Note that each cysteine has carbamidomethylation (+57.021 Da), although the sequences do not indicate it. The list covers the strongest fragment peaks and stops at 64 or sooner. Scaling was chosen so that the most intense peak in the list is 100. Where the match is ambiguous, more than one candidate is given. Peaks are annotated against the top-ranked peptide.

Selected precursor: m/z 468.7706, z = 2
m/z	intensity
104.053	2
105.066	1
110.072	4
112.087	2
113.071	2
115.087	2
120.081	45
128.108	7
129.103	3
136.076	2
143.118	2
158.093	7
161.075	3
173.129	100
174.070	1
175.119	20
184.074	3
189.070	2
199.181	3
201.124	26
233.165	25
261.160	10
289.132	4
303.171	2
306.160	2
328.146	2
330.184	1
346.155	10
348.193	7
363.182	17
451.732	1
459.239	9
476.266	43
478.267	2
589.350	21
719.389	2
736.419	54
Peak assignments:
- immonium M, 104.053
- immonium R-NH3, 112.087
- immonium F, 120.081
- y1-NH3, 158.093
- int. GM-CO, 161.075
- a2, 173.129
- y1, 175.119
- int. GM, 189.070
- b2, 201.124
- int. IF-CO, 233.165
- int. IF, 261.160
- y2-NH3, 289.132
- y2, 306.160
- b3-H2O, 330.184
- y3-NH3, 346.155
- b3, 348.193
- y3, 363.182
- y4-NH3, 459.239
- y4, 476.266
- y5, 589.350
- y6-NH3, 719.389
- y6, 736.419
Best hit: SIFIIGMR [0.99]
Formula: C43H73N11O10S; Theoretical neutral mass: 935.5263 Da; Precursor mass error: +0.4 ppm; Intensity explained: 91%; Bonds covered: 6 of 7; Species: Neurospora crassa; Precursor neutral mass: 935.527 Da

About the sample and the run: The biological source of the sample is Neurospora crassa. Recorded for this sample: strain: FGSC 2489; genotype: wild type; medium: Vogel's salts, pre-grown on 2% sucrose; treatment: cellobiose; dose: 0.5%; time: 2 minute. The peptides result from digestion with trypsin. Source instrument: Q Exactive.